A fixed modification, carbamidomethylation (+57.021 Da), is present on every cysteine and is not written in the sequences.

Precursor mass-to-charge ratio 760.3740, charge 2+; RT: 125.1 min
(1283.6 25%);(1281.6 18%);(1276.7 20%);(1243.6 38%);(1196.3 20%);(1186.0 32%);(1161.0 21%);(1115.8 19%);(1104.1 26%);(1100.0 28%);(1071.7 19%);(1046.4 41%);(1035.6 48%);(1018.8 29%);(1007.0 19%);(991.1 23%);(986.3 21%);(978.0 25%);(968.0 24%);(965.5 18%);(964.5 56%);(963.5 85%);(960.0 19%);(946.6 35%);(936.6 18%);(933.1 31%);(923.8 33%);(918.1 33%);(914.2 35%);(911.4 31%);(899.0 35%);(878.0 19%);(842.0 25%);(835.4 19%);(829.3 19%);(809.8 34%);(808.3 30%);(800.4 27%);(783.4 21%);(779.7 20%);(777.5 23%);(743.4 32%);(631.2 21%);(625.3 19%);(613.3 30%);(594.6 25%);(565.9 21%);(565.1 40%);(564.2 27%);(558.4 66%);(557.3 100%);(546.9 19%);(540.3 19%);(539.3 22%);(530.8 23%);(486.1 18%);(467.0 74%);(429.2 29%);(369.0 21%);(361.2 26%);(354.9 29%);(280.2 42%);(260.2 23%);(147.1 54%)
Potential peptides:
1. QDLEAWGYPVTLQ (prob. 98%)
Mods: none
Molecular formula: C70H102N16O22
Monoisotopic mass: 1518.7355 Da
Error: -1.3 ppm
Cleavages seen: 7 of 12
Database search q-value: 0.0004
Species: Homo sapiens
Observed mass: 1518.733 Da
Cleavage: one end was not made by the enzyme
Matched peaks:
| m/z | ion |
|---|---|
| 147.1 | y1 |
| 260.2 | y2 |
| 361.2 | y3 |
| 539.3 | b5-H2O |
| 557.3 | y5 or b5 |
| 743.4 | b6 |
| 777.5 | y7 |
| 783.4 | b7-NH3 |
| 800.4 | b7 |
| 963.5 | y8 |
| 964.5 | y8 isotope |
| 1243.6 | b11-NH3 |
| 1276.7 | y11 |

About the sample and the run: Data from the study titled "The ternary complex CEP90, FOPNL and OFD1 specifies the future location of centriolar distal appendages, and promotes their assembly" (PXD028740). Sample species: Homo sapiens. Digested with trypsin. Acquisition: CID on Orbitrap Fusion. Fragments were measured at unit resolution, so match them within 0.5 m/z.